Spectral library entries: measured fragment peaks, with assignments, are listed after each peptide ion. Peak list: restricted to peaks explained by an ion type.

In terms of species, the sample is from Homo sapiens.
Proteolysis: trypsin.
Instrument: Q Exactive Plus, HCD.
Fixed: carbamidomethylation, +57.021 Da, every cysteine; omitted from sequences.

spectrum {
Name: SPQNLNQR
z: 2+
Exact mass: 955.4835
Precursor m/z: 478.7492
m/z abundance ion
70.066 999 Imm-P
84.045 220 Imm-Q-NH3
86.097 241 Imm-L/I
101.071 542 Imm-Q
157.097 513 a2
167.081 74 b2-H2O
175.119 178 y1
185.092 323 b2
198.125 25 int PQ-CO
226.118 174 int PQ
295.139 27 b3-H2O
303.177 74 y2
313.151 22 b3
400.193 24 y3-NH3
417.221 204 y3
426.719 109 y7-NH3++
427.191 34 b4
435.233 209 y7++
470.236 29 prec-NH3++
530.303 120 y4
644.347 456 y5
755.377 97 y6-NH3
772.406 291 y6
}
Confidence in the match: high, 99%

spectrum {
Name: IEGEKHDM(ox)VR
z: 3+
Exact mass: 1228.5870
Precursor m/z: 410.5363
m/z abundance ion
86.097 999 Imm-L/I
102.055 39 Imm-E
110.072 40 Imm-H
157.108 23 y1-H2O
175.119 138 y1
215.139 139 a2
243.134 41 b2
337.155 22 y5++
357.225 27 y3-CH4SO
401.203 85 y6++
462.236 82 y8-CH4SO++
472.248 36 y4-CH4SO
494.237 275 y8++
526.757 93 y9-CH4SO++
527.260 93 y9-CH4SO++ M+1
536.248 77 y4
549.755 160 y9-H2O++
550.247 78 y9-NH3++
558.758 256 y9++
673.303 95 y5
}
Confidence in the match: high, 99%

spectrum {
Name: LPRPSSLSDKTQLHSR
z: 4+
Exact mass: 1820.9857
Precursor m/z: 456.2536
m/z abundance ion
175.118 318 y1
200.108 67 y3++
262.151 197 y2
399.209 391 y3
435.252 235 y7++
512.293 298 y4
536.284 365 y9++
570.308 868 y15+++
570.643 999 y15+++ M+1
610.368 90 a6
620.349 119 b6-H2O
638.364 448 b6
640.353 345 y5
741.400 574 y6
}
Confidence in the match: high, 99%

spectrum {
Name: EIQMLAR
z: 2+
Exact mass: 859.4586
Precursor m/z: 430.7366
m/z abundance ion
84.045 166 Imm-E-H2O
86.097 999 Imm-L/I
101.071 297 Imm-Q
102.055 78 a1
175.119 215 y1
215.139 412 a2
225.123 117 b2-H2O
229.128 45 y2-NH3
242.149 22 int IQ
243.133 19 b2
246.156 217 y2
353.181 195 b3-H2O
359.239 192 y3
490.281 280 y4
601.313 115 y5-NH3
618.340 253 y5
}
Confidence in the match: fairly high, 85%

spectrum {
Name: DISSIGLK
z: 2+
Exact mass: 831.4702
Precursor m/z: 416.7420
m/z abundance ion
60.045 46 Imm-S
84.081 74 Imm-K-NH3
86.097 566 Imm-L/I
88.040 50 a1
129.102 127 y1-H2O
130.086 30 y1-NH3
147.113 92 y1
201.123 999 a2
229.119 78 b2
260.197 47 y2
317.218 90 y3
345.177 52 int SSIG
430.301 35 y4
517.333 39 y5
604.366 331 y6
}
Confidence in the match: high, 99%